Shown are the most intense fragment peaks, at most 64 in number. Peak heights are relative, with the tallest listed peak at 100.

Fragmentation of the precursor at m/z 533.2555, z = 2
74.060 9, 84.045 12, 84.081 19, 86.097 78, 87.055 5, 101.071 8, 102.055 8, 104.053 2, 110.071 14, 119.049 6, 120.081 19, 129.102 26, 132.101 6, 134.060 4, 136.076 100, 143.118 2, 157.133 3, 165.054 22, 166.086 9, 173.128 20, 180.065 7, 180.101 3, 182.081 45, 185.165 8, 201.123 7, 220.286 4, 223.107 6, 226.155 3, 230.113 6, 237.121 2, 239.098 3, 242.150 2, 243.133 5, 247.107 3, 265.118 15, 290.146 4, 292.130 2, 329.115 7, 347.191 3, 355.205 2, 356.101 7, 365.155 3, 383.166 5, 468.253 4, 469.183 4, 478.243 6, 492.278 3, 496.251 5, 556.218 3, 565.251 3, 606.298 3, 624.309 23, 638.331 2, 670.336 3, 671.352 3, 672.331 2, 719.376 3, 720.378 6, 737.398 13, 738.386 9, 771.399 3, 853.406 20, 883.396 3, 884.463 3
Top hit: GSHTIQIM(ox)Y 0.99
Calculated mass: 1064.4961 Da | Mass error: +0.3 ppm | Bonds covered: 5 of 8 | Observed mass: 1064.496 Da | Order not fixed by the main ion series: G1-T4
Ion assignments: [(74.06, "imm T"), (84.05, "imm Q-NH3"), (86.10, "imm L/I"), (101.07, "imm Q"), (104.05, "imm M"), (110.07, "imm H"), (136.08, "imm Y"), (182.08, "y(1)"), (242.15, "int IQ"), (265.12, "y(2)-CH4SO"), (329.12, "y(2)"), (365.16, "b(4)-H2O"), (383.17, "b(4)"), (468.25, "a(5)"), (478.24, "b(5)-H2O"), (496.25, "b(5)"), (606.30, "b(6)-H2O"), (624.31, "b(6)"), (719.38, "b(7)-H2O"), (737.40, "b(7)")]

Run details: The sample is from Homo sapiens. Sample conditions: extract: MHC class I immunoprecipitated peptides. The samples were not digested with a protease. The spectra were recorded on orbitrap.